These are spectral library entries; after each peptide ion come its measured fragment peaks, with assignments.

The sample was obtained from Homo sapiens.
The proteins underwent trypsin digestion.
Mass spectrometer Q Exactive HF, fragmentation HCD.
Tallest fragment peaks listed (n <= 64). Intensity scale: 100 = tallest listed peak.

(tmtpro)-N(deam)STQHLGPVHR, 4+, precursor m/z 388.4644
101.071=6 "imm. Q"
102.056=2
104.053=3
110.072=100 "imm. H"
115.052=3
116.071=7
120.069=3
136.076=3
138.066=2
146.060=2
156.077=4
156.593=3 "y2++"
158.093=2 "y1-NH3"
169.134=2
173.150=2
174.055=3
175.119=24 "y1"
207.643=6
213.395=6
221.104=5
223.156=6 "internal-HL-CO"
230.171=3
233.181=2
249.099=8
251.151=4 "internal-HL"
251.204=2
254.654=3 "y4++"
283.165=2 "y5++"
286.162=3
288.203=2
294.168=3 "y2-H2O"
295.152=4 "y2-NH3"
305.215=20 "intact tag"
308.172=2 "internal-HLG"
312.178=20 "y2"
322.241=4
323.226=3
385.256=6
408.236=3 "y7++"
410.270=3
411.246=7 "y3"
419.208=2
420.242=15 "b1"
434.258=5
437.224=6 "b5++"
442.274=7
451.321=13
479.279=2 "a2"
489.264=3 "b2-H2O"
493.766=3 "b6++"
507.274=7 "b2"
508.305=4 "y4"
522.276=6 "b7++"
548.296=2 "y5-NH3"
565.322=18 "y5"
571.319=3
577.316=3
580.365=3
590.309=3 "b3-H2O"
608.323=4 "b3"
678.405=9 "y6"
708.387=2 "a4"
718.371=2 "b4-H2O"
736.381=11 "b4"
Confidence: firm

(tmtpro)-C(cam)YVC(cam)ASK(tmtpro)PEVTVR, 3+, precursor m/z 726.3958
110.072=5
112.111=3
136.076=5 "imm. Y"
158.093=3 "y1-NH3"
175.119=30 "y1"
179.170=6
227.103=5
230.171=6
233.180=24
274.188=3 "y2"
304.109=3
305.215=15 "intact tag"
368.706=3
375.235=5 "y3"
388.288=7
437.250=4 "a1"
451.321=5
465.246=19 "b1"
474.304=16 "y4"
600.313=3 "a2"
628.309=17 "b2"
700.399=37 "y6"
730.387=4 "b7-H2O++"
732.493=3
739.394=16 "b7++"
775.440=3 "y11++"
852.446=4 "b9++"
856.974=5 "y12++"
887.409=5 "b4"
936.988=5
958.447=5 "b5"
963.517=3
973.005=5
973.500=7
1000.012=9
1008.523=46
1009.023=100
1011.534=6
1012.031=12
1023.021=4
1045.478=3 "b6"
1062.501=4
1132.702=4 "y7"
1219.734=7 "y8"
1289.653=4
1290.769=5 "y9"
1291.723=7
1297.730=4
1316.642=4
1317.646=8
1450.803=13 "y10"
1549.867=5 "y11"
1552.802=4
1712.945=4 "y12"
1766.867=3
1783.874=4
1837.887=4
1838.881=7
1854.901=26
1856.900=37
1866.931=4
1868.946=8
1883.898=4
1884.898=7
Confidence: firm

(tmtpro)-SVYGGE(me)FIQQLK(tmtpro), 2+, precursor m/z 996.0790
101.071=3 "imm. Q"
116.071=5
120.081=12 "imm. F"
173.150=6
179.170=7
230.171=31
233.181=34
242.150=3 "internal-IQ"
257.125=4 "internal-QQ"
258.109=4 "internal-GGE(me)"
305.215=32 "intact tag"
364.252=8 "a1"
374.236=5
388.288=12
392.247=62 "b1"
418.300=5
450.314=4
451.321=100 "y1"
463.321=17 "a2"
473.305=9 "b2-H2O"
491.316=46 "b2"
548.373=5
564.405=44 "y2"
568.242=3
626.386=11 "a3"
654.380=38 "b3"
674.458=5 "y3-H2O"
675.438=12 "y3-NH3"
692.464=28 "y3"
711.401=16 "b4"
768.423=25 "b5"
802.512=9 "y4-H2O"
803.497=17 "y4-NH3"
820.523=36 "y4"
883.486=14 "a6"
906.502=4
911.482=52 "b6"
933.608=14 "y5"
963.547=3
977.596=4
978.646=16
987.072=3 "parent-H2O++"
987.565=9 "parent-NH3++"
1030.555=16 "a7"
1058.551=56 "b7"
1080.677=13 "y6"
1143.639=6 "a8"
1171.634=36 "b8"
1188.666=4
1280.760=6 "y8"
1299.693=22 "b9"
1316.718=7
1337.779=14 "y9"
1427.752=17 "b10"
1500.842=11 "y10"
1540.834=9 "b11"
1599.919=5 "y11"
1686.944=4
1812.986=5
1819.015=5
1830.016=24
1831.013=42
1836.033=18
1837.032=31
Confidence: good

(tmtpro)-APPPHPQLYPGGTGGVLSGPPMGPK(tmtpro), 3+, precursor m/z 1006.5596
155.082=6 "internal-PG"
207.124=5
212.933=4
226.119=24 "internal-PQ"
233.180=10
237.156=8
285.682=16
305.215=13 "intact tag"
334.209=5
339.203=30 "internal-PQL"
348.257=12 "a1"
375.248=5
376.252=100 "b1"
388.741=8
401.230=23
402.738=25 "b5++"
417.249=5 "y5++"
429.225=49 "internal-PPPH"
451.320=13 "y1"
459.779=4
465.774=45 "y6++"
473.305=13 "b2"
474.271=9
498.271=7
501.297=13
502.267=10 "internal-PQLY"
515.294=53 "b7++"
526.263=8
548.374=48 "y2"
557.839=25
571.837=45 "b8++"
605.395=62 "y3"
639.373=17
653.369=45 "b9++"
730.407=4 "b11++"
736.437=12 "y4"
767.424=8
769.406=4
770.403=6
776.477=9 "a5"
804.471=61 "b5"
833.491=41 "y5"
856.972=13 "y16++"
866.463=17 "b15++"
901.998=7
902.495=12
915.479=5
915.995=17 "b16++"
930.551=65
972.540=10 "b17++"
987.564=40 "y7"
1029.582=4 "b7"
1035.562=5 "b19-H2O++"
1044.569=5 "b19++"
1074.596=34 "y8"
1142.673=7 "b8"
1187.681=16 "y9"
1305.729=16 "b9"
1321.710=5 "y24++"
1322.212=9 "y24++ isotope"
1400.792=5 "y12"
1429.266=6
1712.931=23 "y16"
1829.951=4
Confidence: firm